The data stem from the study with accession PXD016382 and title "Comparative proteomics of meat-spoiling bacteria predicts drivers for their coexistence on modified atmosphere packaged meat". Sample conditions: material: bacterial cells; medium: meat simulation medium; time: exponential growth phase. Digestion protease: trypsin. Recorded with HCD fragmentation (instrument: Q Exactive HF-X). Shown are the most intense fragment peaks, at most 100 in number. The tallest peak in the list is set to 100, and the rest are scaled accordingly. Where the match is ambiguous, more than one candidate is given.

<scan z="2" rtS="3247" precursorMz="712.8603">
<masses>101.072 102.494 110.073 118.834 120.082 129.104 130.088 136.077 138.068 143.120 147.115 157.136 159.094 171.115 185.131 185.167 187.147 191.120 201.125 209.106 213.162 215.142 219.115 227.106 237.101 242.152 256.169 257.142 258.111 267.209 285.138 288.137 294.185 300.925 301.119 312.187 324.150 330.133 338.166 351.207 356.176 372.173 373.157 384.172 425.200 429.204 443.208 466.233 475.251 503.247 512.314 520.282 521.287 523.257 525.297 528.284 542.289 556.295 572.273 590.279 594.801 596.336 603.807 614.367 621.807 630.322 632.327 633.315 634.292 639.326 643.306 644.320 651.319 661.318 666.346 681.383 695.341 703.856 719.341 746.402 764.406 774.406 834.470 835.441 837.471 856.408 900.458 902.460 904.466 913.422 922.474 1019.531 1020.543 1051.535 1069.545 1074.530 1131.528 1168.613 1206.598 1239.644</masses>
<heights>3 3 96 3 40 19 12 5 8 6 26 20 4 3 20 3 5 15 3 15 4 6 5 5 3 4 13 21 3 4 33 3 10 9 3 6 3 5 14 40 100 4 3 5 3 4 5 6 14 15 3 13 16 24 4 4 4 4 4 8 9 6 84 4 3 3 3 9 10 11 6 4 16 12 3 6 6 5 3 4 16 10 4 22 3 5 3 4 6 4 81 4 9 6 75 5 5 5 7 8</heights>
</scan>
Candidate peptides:
1. FAHFSAIQGDGFK: near certain, 99%
PTMs: none
Matched intensity: 79%
Source protein: Cold-shock protein (KII88_07250, A0AB35G037)
Protein positions: 27-39
Peptide ends: one end was not made by the enzyme
Stretches of unproven order: none
Fragment matches: y1 at 147.12; y2 at 294.19; y3 at 351.21; y4 at 466.23; y5 at 523.26; y6 at 651.32; y7 at 764.41; y8 at 835.44; y9 at 922.47; y10 at 1069.55; y11 at 1206.60; y11(2+) at 603.81; y12(2+) at 639.33; b2 at 219.12; b3 at 356.18; b4 at 503.25; b5 at 590.28; b6 at 661.32; b7 at 774.41; b8 at 902.46; b11 at 1131.53; y1-18 at 129.10; y1-17 at 130.09; y6-17 at 634.29; y9-18 at 904.47; y10-18 at 1051.54; y11-18(2+) at 594.80; y12-18(2+) at 630.32; b3-18 at 338.17; b5-18 at 572.27; b6-18 at 643.31; a2 at 191.12; a4 at 475.25; a7 at 746.40; parent-18(2+) at 703.86; internal-AI-28 at 157.14; internal-AI at 185.13; internal-AH at 209.11; internal-IQ at 242.15; internal-HF-28 at 257.14; internal-HF at 285.14; internal-QGD at 301.12; internal-HFS at 372.17; internal-AHFS at 443.21; immonium Q at 101.07; immonium H at 110.07; immonium F at 120.08